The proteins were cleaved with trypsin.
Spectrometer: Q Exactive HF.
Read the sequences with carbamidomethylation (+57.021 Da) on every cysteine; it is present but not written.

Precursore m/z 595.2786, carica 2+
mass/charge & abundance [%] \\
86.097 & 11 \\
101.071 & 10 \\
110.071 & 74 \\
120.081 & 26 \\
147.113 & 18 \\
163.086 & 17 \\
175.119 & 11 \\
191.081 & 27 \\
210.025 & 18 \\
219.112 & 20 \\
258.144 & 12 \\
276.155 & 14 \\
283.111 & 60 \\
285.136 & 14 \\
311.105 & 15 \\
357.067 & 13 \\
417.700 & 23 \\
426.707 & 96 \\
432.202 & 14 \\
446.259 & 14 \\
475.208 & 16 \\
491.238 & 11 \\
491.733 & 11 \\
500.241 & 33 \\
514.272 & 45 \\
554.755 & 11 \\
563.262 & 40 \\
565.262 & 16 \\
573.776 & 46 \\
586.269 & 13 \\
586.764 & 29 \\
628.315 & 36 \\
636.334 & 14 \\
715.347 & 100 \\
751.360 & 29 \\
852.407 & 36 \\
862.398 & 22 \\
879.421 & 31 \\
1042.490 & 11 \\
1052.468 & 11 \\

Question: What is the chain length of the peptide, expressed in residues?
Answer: The peptide has 9 residues.

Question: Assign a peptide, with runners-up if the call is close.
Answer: (carb)-FFHSNPQNR (highly likely)

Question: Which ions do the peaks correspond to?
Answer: 175.12 y1, 514.27 y4, 628.32 y5, 715.35 y6, 852.41 y7, 426.71 y7²⁺, 500.24 y8²⁺, 191.08 b1, 475.21 b3, 417.70 y7-H2O²⁺, 491.24 y8-H2O²⁺, 163.09 a1, 586.27 p-H2O²⁺, 586.76 p-NH3²⁺, 285.14 int. FH, 101.07 imm. Q, 110.07 imm. H, 120.08 imm. F